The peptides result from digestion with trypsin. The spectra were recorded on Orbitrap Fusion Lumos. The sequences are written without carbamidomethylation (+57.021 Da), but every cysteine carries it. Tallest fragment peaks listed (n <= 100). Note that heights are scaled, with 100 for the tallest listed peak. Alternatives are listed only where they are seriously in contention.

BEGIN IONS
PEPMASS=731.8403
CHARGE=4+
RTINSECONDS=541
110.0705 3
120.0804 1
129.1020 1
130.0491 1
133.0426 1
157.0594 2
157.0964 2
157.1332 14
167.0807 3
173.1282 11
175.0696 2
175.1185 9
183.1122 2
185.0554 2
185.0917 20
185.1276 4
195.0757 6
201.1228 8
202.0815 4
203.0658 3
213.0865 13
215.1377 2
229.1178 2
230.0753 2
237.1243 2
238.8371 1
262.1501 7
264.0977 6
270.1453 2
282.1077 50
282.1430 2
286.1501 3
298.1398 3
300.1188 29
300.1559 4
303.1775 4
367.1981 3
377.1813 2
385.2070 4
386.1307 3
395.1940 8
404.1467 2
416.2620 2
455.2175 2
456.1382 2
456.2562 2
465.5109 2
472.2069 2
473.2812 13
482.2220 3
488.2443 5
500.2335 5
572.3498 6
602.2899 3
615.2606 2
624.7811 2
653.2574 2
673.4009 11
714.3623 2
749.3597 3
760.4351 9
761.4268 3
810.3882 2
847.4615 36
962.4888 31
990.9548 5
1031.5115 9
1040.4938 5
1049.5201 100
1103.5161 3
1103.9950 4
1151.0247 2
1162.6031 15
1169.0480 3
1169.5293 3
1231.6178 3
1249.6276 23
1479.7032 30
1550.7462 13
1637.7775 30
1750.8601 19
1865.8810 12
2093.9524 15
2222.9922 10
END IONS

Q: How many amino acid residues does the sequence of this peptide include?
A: Peptide length = 27 residues.

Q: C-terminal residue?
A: Arginine (R).

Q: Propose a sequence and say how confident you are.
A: ALDSNSLENDDLSAPGREPGHFNPESR
Estimated confidence: 0.99

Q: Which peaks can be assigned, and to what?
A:
ion	m/z
y15	1637.7775
y13	1479.7032
y16	1750.8601
a2	157.1332
y14	1550.7462
y17	1865.8810
y1	175.1185
y2	262.1501
y4	488.2443
y18^2	990.9548
y9	1040.4938
b2	185.1276
b3	300.1559
y20-NH3^2	1103.9950
y21^2	1169.0480
y10	1169.5293
Imm-H	110.0705
y6	749.3597
y5	602.2899
b3-H2O	282.1430
y15-H2O^2	810.3882
Imm-F	120.0804

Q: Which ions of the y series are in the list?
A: y1, y2, y4, y5, y6, y9, y10, y13, y14, y15, y16, y17, y18 and y21.